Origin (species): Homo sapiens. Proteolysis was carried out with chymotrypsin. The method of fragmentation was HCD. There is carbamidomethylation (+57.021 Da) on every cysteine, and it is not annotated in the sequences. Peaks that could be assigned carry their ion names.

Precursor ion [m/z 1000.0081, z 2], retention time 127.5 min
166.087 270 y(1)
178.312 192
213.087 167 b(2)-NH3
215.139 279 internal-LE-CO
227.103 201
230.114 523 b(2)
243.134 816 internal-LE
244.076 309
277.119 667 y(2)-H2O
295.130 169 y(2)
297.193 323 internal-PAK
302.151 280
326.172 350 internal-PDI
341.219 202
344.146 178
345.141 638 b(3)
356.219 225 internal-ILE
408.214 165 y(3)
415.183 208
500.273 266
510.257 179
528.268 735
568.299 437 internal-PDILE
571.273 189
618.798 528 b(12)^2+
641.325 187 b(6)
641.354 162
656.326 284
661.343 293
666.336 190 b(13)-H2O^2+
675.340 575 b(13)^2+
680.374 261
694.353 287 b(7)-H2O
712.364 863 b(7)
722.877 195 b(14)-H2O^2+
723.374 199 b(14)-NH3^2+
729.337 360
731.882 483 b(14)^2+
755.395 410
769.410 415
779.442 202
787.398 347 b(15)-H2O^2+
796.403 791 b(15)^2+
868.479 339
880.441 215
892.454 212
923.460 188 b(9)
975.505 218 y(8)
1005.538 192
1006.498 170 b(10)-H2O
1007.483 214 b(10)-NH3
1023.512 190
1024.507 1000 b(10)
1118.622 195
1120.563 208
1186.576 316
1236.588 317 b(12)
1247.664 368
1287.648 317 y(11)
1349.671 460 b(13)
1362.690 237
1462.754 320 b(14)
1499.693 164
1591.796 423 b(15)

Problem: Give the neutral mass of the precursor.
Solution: That works out to 1998.002 Da: (m/z − 1.00728) × 2.

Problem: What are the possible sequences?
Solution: TQDPAKAPNTPDILEIEF, probability 0.99

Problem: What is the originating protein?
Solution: Argininosuccinate synthase (ASS1, P00966), residues 210 to 227.

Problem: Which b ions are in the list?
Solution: b2, b3, b6, b7, b9, b10, b12, b13, b14 and b15.